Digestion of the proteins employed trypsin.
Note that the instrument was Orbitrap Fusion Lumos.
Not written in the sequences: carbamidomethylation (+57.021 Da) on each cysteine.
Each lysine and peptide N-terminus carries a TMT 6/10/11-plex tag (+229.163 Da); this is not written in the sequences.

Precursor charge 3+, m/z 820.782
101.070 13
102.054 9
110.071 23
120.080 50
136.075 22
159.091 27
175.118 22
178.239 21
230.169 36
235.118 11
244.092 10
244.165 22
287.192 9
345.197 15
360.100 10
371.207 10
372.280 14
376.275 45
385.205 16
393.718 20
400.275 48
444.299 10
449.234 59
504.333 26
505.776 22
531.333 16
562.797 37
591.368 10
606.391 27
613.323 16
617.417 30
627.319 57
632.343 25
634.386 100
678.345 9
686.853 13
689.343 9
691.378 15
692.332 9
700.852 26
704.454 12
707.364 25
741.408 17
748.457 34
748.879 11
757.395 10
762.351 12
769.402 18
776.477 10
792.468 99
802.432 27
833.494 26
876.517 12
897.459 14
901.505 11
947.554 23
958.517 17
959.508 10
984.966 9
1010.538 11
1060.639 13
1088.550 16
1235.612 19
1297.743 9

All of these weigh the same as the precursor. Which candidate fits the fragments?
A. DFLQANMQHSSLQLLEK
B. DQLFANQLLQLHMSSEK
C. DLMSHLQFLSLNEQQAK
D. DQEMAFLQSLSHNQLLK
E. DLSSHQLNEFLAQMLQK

DLSSHQLNEFLAQMLQK, option E. Matched b and y ion counts: 2 for A, 2 for B, 2 for C, 3 for D and 20 for E.

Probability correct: 99%
Fragment annotation:
* 101.07 = imm(Q)
* 102.05 = imm(E)
* 110.07 = imm(H)
* 120.08 = imm(F)
* 230.17 = whole tag
* 244.09 = NE internal
* 345.20 = b(1)
* 376.28 = y(1)
* 385.21 = b(5)++
* 449.23 = b(6)++
* 504.33 = y(2)
* 505.78 = b(7)++
* 562.80 = b(8)++
* 617.42 = y(3)
* 627.32 = b(9)++
* 632.34 = b(4)
* 700.85 = b(10)++
* 741.41 = a(5)
* 748.46 = y(4)
* 748.88 = b(11)-NH3++
* 757.40 = b(11)++
* 769.40 = b(5)
* 876.52 = y(5)
* 897.46 = b(6)
* 947.55 = y(6)
* 958.52 = y(14)++
* 1010.54 = b(7)
* 1060.64 = y(7)
* 1235.61 = b(9)-H2O